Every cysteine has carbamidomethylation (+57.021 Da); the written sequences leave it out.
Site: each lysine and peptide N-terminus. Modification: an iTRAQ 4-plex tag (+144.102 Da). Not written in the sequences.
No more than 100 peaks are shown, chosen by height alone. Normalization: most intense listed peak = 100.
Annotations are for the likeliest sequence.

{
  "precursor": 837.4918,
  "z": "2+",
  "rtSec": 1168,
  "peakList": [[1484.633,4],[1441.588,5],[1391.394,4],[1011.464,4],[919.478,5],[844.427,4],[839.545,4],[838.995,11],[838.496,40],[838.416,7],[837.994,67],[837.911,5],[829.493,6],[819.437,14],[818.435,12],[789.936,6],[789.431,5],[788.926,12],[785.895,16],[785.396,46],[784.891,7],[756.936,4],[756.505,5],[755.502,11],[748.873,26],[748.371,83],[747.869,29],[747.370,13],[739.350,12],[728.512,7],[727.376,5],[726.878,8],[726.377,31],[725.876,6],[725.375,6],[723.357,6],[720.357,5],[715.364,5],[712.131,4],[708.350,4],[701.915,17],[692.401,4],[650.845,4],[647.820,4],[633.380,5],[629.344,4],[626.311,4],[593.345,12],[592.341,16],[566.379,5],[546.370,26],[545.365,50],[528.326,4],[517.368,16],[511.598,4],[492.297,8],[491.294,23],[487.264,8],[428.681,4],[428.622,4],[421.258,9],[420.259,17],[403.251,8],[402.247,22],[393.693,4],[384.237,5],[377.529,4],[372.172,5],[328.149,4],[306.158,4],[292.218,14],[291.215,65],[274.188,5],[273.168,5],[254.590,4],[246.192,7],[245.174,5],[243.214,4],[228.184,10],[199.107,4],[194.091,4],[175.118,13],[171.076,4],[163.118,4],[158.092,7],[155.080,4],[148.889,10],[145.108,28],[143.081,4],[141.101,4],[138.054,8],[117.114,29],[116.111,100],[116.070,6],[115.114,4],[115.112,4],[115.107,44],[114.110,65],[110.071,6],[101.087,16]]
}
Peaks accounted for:
- tag reporter, 114.110
- tag reporter, 115.107
- tag reporter, 115.112
- tag reporter, 115.114
- tag reporter, 116.111
- tag reporter, 117.114
- whole tag, 145.108
- a1, 245.174
- b1, 273.168
- y1-NH3, 274.188
- y1, 291.215
- y1 iso1, 292.218
- internal TPE, 328.149
- y2-H2O, 402.247
- y2-H2O iso1, 403.251
- y2, 420.259
- y2 iso1, 421.258
- y3, 491.294
- y3 iso1, 492.297
- a2, 517.368
- b2, 545.365
- b2 iso1, 546.370
- y4, 592.341
- y4 iso1, 593.345
- b4, 755.502
- b4 iso1, 756.505
- y6, 818.435
- y7, 919.478
Proposed sequence: QKPITPETAEK
ID confidence: 99%
Formula: C66[13C]9H128N17[15N]3O22
Precursor error: -2.1 ppm
Bonds covered: 8 of 10
From protein: Cell division control protein 42 homolog (CDC42, P60953)
Residues: 134-144
Residues whose order the peaks leave open: P3-I4, P6-E7

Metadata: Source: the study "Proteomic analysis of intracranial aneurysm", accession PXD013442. This one is from Homo sapiens. Sample details: material: brain vessel tissue; groups in itraq mix: control and three intracranial aneurysm subgroups (pooled). Enzyme: trypsin. The measurements used LTQ Orbitrap as the mass spectrometer and HCD for fragmentation.